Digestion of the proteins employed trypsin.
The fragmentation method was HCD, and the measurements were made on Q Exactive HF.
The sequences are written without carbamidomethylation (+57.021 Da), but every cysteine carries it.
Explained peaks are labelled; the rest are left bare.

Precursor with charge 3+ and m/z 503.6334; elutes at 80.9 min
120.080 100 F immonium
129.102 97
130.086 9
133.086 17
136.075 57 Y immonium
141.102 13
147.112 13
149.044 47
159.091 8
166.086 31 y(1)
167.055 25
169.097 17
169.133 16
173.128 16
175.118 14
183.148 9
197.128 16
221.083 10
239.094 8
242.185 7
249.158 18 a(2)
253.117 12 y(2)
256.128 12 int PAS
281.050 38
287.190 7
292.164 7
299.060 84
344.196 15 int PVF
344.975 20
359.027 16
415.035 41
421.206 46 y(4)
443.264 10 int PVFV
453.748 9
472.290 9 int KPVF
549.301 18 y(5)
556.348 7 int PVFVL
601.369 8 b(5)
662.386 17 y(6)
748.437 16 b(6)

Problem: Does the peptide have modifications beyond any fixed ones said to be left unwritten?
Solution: None.

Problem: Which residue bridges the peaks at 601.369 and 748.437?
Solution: Taking the difference yields 147.068, in agreement with phenylalanine (F), residue mass 147.068.

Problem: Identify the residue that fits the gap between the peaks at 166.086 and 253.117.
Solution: Spacing 87.031 -> serine (S), residue mass 87.032.

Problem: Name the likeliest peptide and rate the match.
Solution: LYKPVFVLKPASF
Probability: 99%